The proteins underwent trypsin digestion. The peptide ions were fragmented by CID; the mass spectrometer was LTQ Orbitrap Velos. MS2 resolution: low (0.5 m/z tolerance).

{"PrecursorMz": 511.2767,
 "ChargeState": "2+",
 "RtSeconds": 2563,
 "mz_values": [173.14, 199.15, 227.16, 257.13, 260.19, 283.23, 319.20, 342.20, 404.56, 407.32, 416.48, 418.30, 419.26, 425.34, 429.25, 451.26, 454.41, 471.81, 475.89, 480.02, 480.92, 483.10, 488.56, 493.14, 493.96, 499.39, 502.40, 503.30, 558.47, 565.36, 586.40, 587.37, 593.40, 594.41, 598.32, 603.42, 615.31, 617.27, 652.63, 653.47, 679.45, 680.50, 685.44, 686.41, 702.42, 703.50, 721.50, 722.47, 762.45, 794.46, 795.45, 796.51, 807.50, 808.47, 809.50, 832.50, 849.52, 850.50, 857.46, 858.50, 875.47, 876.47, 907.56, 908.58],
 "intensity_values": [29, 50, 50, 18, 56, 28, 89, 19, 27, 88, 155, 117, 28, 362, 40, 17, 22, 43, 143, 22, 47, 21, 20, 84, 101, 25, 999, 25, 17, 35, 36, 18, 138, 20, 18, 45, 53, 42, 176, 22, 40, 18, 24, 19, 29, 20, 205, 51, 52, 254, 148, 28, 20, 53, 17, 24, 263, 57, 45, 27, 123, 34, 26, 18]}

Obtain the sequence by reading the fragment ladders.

The uncharged mass of the precursor at m/z 511.2767 (2+) is 1020.539 Da.

y series (read from the C-terminus; start 19.018, water plus a proton):
y2 260.19: +241.17 = tentatively K/Q + L/I, order unknown
y3 407.32: +147.13 = F
y4 593.40: +186.08 = W
y5 721.50: +128.10 = K/Q
y6 849.52: +128.02 = K/Q
Final y -> MH+: 172.03 = tentatively A + T, or D + G, order unknown

b series, read from the N-terminus, starting from a proton (1.007):
b2 173.14: +172.13 = tentatively A + T, or D + G, order unknown
b4 429.25: +256.11 = perhaps K/Q + K/Q
b5 615.31: +186.06 = W
b6 762.45: +147.14 = F
b7 875.47: +113.02 = L/I
Between the last b ion and the whole peptide (MH+ - H2O): 128.07 = K/Q

Together the steps give [gap 172.13](K/Q)(K/Q)WFL(K/Q), with each open stretch written as its mass. L is written for L/I.

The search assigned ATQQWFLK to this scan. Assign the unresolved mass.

Gap 172.13 -> AT (172.085)
Peptide mass: 1020.539 Da (calculated).

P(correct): 99%
Fragment assignments: 173.14 = b2, 260.19 = y2, 283.23 = b3-H2O, 407.32 = y3, 425.34 = y6^2, 429.25 = b4, 475.89 = y7^2, 502.40 = prec-H2O^2, 593.40 = y4, 594.41 = y4 M+1, 598.32 = b5-NH3, 615.31 = b5, 721.50 = y5, 722.47 = y5 M+1, 762.45 = b6, 832.50 = y6-NH3, 849.52 = y6, 850.50 = y6 M+1, 857.46 = b7-H2O, 875.47 = b7, 876.47 = b7 M+1